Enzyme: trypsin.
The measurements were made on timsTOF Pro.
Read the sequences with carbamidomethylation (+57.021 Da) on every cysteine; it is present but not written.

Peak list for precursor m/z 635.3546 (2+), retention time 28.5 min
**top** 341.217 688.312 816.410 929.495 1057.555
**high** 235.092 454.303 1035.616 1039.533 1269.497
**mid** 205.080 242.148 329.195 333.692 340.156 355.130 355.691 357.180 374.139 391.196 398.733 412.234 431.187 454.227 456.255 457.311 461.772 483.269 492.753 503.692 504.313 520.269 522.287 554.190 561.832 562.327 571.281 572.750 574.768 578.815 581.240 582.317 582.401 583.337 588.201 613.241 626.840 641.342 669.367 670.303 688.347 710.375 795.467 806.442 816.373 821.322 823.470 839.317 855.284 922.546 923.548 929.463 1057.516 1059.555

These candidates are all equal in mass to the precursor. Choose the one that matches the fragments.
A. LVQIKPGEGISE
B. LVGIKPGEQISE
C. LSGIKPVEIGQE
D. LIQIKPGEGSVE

LVQIKPGEGISE, labeled A.

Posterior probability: 99%
Marked peaks: {"235.092": "y2", "242.148": "internal-QI", "341.217": "b3", "357.180": "internal-GEGI", "454.227": "internal-PGEGI", "454.303": "b4", "461.772": "b9 2+", "520.269": "y10-H2O 2+", "561.832": "b11 2+", "578.815": "y11 2+", "582.401": "b5", "626.840": "parent-NH3 2+", "670.303": "y7-H2O", "688.312": "y7", "816.410": "y8", "922.546": "b9", "929.495": "y9", "1035.616": "b10", "1039.533": "y10-H2O", "1057.555": "y10"}